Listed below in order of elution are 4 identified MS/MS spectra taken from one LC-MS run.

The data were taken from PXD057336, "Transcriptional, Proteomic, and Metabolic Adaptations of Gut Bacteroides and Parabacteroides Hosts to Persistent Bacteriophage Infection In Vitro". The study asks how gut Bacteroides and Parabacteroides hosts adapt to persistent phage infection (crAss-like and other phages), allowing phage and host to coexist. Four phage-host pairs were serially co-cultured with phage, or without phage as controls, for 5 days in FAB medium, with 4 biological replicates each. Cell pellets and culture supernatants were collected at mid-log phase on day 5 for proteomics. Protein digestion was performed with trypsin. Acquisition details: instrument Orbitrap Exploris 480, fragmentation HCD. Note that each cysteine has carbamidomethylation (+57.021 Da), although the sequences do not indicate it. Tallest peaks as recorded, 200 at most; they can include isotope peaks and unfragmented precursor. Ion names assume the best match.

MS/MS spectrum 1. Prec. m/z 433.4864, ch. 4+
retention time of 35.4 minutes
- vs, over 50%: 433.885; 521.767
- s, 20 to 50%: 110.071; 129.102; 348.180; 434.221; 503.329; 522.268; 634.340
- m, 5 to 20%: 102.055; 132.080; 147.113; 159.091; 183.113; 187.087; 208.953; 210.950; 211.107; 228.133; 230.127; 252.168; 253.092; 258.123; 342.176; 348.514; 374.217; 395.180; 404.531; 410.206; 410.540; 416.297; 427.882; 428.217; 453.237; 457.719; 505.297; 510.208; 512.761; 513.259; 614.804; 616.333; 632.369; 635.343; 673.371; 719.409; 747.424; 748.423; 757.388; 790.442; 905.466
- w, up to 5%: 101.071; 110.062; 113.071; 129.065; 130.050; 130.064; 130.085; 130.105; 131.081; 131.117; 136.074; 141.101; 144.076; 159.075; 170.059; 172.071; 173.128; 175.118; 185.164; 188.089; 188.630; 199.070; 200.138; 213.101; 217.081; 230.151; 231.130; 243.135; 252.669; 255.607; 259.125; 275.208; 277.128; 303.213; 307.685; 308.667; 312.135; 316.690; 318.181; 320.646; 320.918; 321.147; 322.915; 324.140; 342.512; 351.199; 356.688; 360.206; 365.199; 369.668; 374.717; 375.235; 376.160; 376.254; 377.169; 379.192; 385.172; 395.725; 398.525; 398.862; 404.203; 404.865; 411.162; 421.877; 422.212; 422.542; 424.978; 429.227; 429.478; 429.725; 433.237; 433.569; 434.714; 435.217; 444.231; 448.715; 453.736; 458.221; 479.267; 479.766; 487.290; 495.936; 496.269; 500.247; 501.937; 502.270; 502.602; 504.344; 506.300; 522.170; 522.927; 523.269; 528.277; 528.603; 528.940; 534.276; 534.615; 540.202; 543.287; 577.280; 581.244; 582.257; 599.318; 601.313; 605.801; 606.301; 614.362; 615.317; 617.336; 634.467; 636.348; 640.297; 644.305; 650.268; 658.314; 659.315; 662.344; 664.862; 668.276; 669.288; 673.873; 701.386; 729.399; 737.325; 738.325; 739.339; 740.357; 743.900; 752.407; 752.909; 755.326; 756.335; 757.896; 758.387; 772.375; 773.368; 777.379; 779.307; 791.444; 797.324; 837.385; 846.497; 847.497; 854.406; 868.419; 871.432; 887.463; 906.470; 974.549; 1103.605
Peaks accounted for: 147.11 = y1+ +K | 275.21 = y2+ +K | 376.25 = y3+ +T | 188.63 = y3++ | 505.30 = y4+ +E | 634.34 = y5+ +E | 747.42 = y6+ +I | 374.22 = y6++ | 846.50 = y7+ +V | 974.55 = y8+ +Q | 1103.61 = y9+ +E | 673.37 = y11++ +NK | 752.41 = y13++ +GT | 501.94 = y13+++ | 228.13 = b2+ +LN | 500.25 = b5+ +GTN | 757.39 = b7+ +KE | 379.19 = b7++ | 129.10 = y1-H2O+ | 130.09 = y1-NH3+ | 487.29 = y4-H2O+ | 616.33 = y5-H2O+ | 308.67 = y5-H2O++ | 479.27 = y8-NH3++ | 543.29 = y9-H2O++ | 664.86 = y11-NH3++ | 743.90 = y13-NH3++ | 211.11 = b2-NH3+ | 740.36 = b7-NH3+ | 868.42 = b8-NH3+ | 200.14 = a2+ | 429.23 = parent-NH3++++ | 101.07 = Imm-Q | 102.06 = Imm-E | 374.72 = y6++ isotope | 429.48 = parent-NH3++++ isotope | 429.73 = parent-NH3++++ 2nd isotope | 479.77 = y8-NH3++ isotope | 502.27 = y13+++ isotope | 502.60 = y13+++ 2nd isotope | 506.30 = y4+ isotope | 617.34 = y5-H2O+ isotope | 635.34 = y5+ isotope | 636.35 = y5+ 2nd isotope | 673.87 = y11++ isotope | 748.42 = y6+ isotope | 752.91 = y13++ isotope | 758.39 = b7+ isotope | 847.50 = y7+ isotope
Possible peptides:
1. LNGTNKEQVIEETKK [0.99]
Modified residues: none | Share of listed intensity explained: 21% | Bonds covered: 12 of 14 | Protein match: Chaperone protein ClpB (clpB, A0A139KML2)
Further peaks fit a co-eluting peptide: AWHDASESIRK/3 at m/z 433.89, with 258.12 = b2+ | 303.21 = y2+ | 395.18 = b3+ | 416.30 = y3+ | 503.33 = y4+ | 510.21 = b4+ | 581.24 = b5+ | 632.37 = y5+ | 668.28 = b6+ | 790.44 = y7+ | 797.32 = b7+ | 905.47 = y8+

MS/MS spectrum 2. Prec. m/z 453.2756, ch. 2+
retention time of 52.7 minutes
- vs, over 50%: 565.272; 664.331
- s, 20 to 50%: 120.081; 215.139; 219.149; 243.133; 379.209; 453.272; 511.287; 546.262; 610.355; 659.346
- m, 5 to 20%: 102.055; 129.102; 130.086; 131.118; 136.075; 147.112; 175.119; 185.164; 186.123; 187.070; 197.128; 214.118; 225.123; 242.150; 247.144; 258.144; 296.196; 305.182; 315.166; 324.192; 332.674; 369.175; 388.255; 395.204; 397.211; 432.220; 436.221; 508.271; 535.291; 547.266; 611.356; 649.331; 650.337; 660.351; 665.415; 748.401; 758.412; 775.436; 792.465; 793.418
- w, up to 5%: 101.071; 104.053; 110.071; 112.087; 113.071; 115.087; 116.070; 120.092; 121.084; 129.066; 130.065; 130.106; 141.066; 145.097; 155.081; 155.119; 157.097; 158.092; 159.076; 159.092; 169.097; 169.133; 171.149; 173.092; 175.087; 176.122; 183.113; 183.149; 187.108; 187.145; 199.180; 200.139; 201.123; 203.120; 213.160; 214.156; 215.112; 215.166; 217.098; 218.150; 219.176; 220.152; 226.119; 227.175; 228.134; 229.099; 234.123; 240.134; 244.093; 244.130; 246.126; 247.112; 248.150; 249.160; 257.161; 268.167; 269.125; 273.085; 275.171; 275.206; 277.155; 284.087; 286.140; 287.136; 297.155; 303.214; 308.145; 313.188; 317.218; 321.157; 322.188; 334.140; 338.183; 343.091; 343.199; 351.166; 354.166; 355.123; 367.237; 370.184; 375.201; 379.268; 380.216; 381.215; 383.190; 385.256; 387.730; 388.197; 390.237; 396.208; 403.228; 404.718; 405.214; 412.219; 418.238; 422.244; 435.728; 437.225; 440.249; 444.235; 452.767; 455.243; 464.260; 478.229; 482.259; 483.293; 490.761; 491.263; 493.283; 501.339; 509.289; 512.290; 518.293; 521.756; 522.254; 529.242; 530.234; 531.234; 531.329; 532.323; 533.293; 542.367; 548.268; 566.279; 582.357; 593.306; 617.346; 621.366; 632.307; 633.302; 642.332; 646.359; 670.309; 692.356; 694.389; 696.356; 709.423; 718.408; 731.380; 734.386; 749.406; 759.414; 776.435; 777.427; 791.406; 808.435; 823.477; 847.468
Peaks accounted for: 147.11 = y1+ +K | 275.17 = y2+ +Q | 388.26 = y3+ +L | 501.34 = y4+ +I | 792.47 = y6+ +QY | 242.15 = b2+ +IQ | 405.21 = b3+ +Y | 518.29 = b4+ +I | 129.10 = y1-H2O+ | 130.09 = y1-NH3+ | 257.16 = y2-H2O+ | 258.14 = y2-NH3+ | 324.19 = y5-NH3++ | 775.44 = y6-NH3+ | 225.12 = b2-NH3+ | 214.16 = a2+ | 101.07 = Imm-Q | 136.08 = Imm-Y | 130.11 = y1-H2O+ isotope | 776.44 = y6-NH3+ isotope
Possible peptides:
1. IQYILQK [0.90]
Modified residues: none | Share of listed intensity explained: 12% | Bonds covered: 6 of 6 | Protein match: Pyridoxine/pyridoxamine 5'-phosphate oxidase (pdxH, A0A6N2S3G8)
Further peaks fit a co-eluting peptide: KDAPVVVNVMSAK/3 at m/z 453.25, with 218.15 = y2+ | 244.13 = b2+ | 305.18 = y3+ | 315.17 = b3+ | 412.22 = b4+ | 436.22 = y4+ | 511.29 = b5+ | 535.29 = y5+ | 610.36 = b6+ | 649.33 = y6+ | 709.42 = b7+ | 748.40 = y7+ | 847.47 = y8+

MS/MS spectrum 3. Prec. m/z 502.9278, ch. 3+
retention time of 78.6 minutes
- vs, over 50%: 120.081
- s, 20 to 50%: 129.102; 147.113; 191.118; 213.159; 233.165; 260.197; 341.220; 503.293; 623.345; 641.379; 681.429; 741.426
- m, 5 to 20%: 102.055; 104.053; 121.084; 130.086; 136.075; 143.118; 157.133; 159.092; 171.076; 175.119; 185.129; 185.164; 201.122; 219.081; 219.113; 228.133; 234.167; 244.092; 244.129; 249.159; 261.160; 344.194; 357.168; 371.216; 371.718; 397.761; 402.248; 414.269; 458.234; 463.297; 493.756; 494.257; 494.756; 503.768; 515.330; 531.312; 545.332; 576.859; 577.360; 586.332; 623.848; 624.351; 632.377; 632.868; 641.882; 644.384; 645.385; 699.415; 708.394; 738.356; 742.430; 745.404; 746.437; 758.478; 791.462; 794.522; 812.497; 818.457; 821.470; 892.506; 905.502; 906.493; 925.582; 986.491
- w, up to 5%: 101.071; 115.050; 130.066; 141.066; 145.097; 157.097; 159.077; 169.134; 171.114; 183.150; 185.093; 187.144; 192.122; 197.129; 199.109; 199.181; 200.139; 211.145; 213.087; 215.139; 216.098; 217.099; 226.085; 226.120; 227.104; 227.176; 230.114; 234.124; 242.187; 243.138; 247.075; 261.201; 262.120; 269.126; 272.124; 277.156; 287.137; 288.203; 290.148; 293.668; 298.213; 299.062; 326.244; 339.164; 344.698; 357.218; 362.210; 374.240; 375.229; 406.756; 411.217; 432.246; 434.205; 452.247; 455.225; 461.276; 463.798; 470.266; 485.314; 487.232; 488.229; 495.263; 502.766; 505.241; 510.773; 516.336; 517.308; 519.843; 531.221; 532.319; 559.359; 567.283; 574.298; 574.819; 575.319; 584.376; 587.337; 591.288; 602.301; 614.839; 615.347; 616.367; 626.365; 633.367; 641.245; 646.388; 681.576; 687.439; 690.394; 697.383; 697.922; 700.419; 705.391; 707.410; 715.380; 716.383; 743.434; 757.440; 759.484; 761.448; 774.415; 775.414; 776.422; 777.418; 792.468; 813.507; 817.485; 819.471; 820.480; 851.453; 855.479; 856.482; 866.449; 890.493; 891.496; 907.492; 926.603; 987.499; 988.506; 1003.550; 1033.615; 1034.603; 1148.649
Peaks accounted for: 175.12 = y1+ +R | 288.20 = y2+ +I | 402.25 = y3+ +N | 515.33 = y4+ +I | 644.38 = y5+ +E | 741.43 = y6+ +P | 371.22 = y6++ | 855.48 = y7+ +N | 219.11 = b2+ +AF | 290.15 = b3+ +A | 505.24 = b5+ +TN | 626.37 = y5-H2O+ | 362.21 = y6-H2O++ | 487.23 = b5-H2O+ | 191.12 = a2+ | 269.13 = int ATN-H2O | 287.14 = int ATN | 341.22 = int INI | 434.21 = int FATN | 102.06 = Imm-E | 120.08 = Imm-F | 121.08 = Imm-F isotope | 192.12 = a2+ isotope | 371.72 = y6++ isotope | 516.34 = y4+ isotope | 645.39 = y5+ isotope | 646.39 = y5+ 2nd isotope | 742.43 = y6+ isotope | 743.43 = y6+ 2nd isotope | 856.48 = y7+ isotope
Possible peptides:
1. AFATNFNPEINIR [0.99]
Modified residues: none | Share of listed intensity explained: 24% | Bonds covered: 10 of 12
Further peaks fit a co-eluting peptide: GGIENLLLLKPGER/3 at m/z 503.63, with 115.05 = b2+ | 228.13 = b3+ | 458.23 = y4+ | 586.33 = y5+ | 699.42 = y6+ | 812.50 = y7+ | 925.58 = y8+

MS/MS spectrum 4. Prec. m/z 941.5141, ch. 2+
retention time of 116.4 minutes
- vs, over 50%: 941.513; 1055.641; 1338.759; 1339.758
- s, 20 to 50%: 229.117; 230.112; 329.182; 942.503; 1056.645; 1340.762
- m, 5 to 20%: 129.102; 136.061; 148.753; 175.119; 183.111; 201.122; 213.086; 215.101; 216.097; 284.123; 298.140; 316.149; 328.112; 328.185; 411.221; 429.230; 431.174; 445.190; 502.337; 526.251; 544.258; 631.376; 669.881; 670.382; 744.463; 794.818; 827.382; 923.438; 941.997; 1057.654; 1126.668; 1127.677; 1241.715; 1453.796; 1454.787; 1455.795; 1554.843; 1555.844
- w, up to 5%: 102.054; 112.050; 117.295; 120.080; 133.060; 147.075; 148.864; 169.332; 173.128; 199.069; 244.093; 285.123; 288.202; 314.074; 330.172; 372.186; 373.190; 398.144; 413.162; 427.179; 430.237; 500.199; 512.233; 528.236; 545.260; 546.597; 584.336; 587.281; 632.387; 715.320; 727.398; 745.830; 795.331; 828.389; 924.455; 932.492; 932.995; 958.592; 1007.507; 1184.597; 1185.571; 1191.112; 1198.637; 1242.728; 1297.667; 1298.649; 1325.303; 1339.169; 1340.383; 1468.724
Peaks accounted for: 175.12 = y1+ +R | 288.20 = y2+ +I | 502.34 = y4+ +TL | 631.38 = y5+ +E | 744.46 = y6+ +L | 958.59 = y8+ +TL | 1055.64 = y9+ +P | 1126.67 = y10+ +A | 1241.72 = y11+ +D | 1338.76 = y12+ +P | 669.88 = y12++ | 1453.80 = y13+ +D | 727.40 = y13++ | 1554.84 = y14+ +T | 229.12 = b2+ +LD | 328.19 = b3+ +V | 429.23 = b4+ +T | 544.26 = b5+ +D | 827.38 = b8+ +PDA | 411.22 = b4-H2O+ | 526.25 = b5-H2O+ | 201.12 = a2+ | 932.49 = parent-H2O++ | 941.51 = parent++ | 213.09 = int DP | 215.10 = int DV | 284.12 = int PDA | 298.14 = int DVT-H2O | 316.15 = int DVT | 328.11 = int DPD | 431.17 = int DVTD | 102.05 = Imm-E | 430.24 = b4+ isotope | 545.26 = b5+ isotope | 670.38 = y12++ isotope | 828.39 = b8+ isotope | 933.00 = parent-H2O++ isotope | 1056.65 = y9+ isotope | 1057.65 = y9+ 2nd isotope | 1127.68 = y10+ isotope | 1242.73 = y11+ isotope | 1339.76 = y12+ isotope | 1340.76 = y12+ 2nd isotope | 1555.84 = y14+ isotope
Possible peptides:
1. LDVTDPDAPTLLETLIR [0.99]
Modified residues: none | Share of listed intensity explained: 70% | Bonds covered: 13 of 16